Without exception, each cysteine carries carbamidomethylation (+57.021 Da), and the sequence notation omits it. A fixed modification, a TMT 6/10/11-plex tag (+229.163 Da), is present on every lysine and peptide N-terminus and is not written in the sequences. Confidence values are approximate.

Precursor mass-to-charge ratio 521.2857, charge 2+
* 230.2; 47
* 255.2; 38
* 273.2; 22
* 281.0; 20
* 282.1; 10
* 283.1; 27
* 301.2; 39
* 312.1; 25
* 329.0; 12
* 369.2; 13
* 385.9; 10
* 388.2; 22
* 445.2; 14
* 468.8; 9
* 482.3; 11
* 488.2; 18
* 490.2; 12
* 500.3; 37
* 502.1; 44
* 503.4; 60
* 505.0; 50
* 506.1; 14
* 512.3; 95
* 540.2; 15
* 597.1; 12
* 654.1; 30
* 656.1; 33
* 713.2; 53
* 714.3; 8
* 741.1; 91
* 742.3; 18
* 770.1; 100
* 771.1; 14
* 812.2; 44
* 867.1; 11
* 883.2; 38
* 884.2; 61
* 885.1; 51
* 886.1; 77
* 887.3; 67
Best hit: ASGGPGGGPR - confident
Mods: only the fixed ones
Monoisotopic mass: 1040.5566 Da
Share of listed intensity explained: 42%
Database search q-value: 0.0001
Protein match: Elongator complex protein 4 (Elp4, Q9ER73)
Residues: 35-44
Organism: Mus musculus
Residues the ladder does not order: P5-G6
Annotated peaks:
* 329.0 = y3
* 388.2 = b2
* 445.2 = b3
* 502.1 = b4
* 512.3 = precursor-H2O++
* 540.2 = y6
* 597.1 = y7
* 654.1 = y8
* 656.1 = b6
* 713.2 = b7
* 714.3 = b7 isotope
* 741.1 = y9
* 742.3 = y9 isotope
* 770.1 = b8
* 771.1 = b8 isotope
* 867.1 = b9

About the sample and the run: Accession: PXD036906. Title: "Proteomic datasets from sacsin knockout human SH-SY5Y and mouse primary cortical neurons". The biological material was derived from Mus musculus. Proteins were cut into peptides with trypsin. Fragmentation technique: CID. The fragment scans are low resolution (about ±0.5 m/z).